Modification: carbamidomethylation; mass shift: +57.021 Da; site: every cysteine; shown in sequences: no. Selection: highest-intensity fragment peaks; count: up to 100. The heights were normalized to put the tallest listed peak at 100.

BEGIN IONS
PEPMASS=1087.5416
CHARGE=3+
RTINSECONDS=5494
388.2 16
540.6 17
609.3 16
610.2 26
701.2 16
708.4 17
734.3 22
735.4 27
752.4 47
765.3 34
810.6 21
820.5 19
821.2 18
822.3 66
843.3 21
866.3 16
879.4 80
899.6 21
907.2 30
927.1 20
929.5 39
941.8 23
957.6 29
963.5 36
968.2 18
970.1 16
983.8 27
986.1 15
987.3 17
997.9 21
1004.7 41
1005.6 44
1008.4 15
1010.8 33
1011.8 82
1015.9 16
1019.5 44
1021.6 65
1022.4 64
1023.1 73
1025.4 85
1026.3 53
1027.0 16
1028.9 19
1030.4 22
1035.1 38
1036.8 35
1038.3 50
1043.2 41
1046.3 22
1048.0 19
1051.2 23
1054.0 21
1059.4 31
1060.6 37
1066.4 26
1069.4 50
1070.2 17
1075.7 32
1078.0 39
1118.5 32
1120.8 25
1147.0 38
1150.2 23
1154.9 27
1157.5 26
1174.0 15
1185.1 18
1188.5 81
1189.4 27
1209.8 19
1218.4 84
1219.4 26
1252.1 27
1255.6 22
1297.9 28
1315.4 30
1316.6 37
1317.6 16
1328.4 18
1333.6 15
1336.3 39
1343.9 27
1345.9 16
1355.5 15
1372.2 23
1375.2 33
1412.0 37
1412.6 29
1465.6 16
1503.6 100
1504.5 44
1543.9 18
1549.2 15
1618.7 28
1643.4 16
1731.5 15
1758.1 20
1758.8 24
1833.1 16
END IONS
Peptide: LDPLGLEQRPVPDVLDPAFYGFSESDLDR
Confidence: 99%
Mods: none; Elemental formula: C147H222N36O48; Calculated mass: 3259.6037 Da; Error: -0.2 ppm; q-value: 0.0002; Observed mass: 3259.603 Da; Stretches of unproven order: L1-D2, P3-L4, G5-L6, E7-V11, P12-V14, P17-A18, E24-S25, D26-D28
Fragment annotation: 609.3 -> b6, 734.3 -> y6, 752.4 -> y13++, 765.3 -> b14++, 821.2 -> y7, 822.3 -> b15++, 866.3 -> b8 or y15++, 879.4 -> b16++, 963.5 -> b18++, 968.2 -> y8, 1008.4 -> y9-NH3, 1011.8 -> y27+++, 1021.6 -> y18++, 1025.4 -> y9, 1026.3 -> y9 M+1, 1036.8 -> b19++, 1118.5 -> b20++, 1147.0 -> b21++, 1188.5 -> y10, 1189.4 -> y10 M+1, 1218.4 -> b11, 1219.4 -> b11 M+1, 1372.2 -> b25++, 1412.0 -> y25++, 1412.6 -> b13-H2O, 1503.6 -> y13, 1504.5 -> y13 M+1, 1543.9 -> b28++, 1618.7 -> y14, 1731.5 -> y15

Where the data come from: Digestion protease: trypsin. Which fragmentation method? CID. Fragment masses are of low resolution, good to about 0.5 m/z.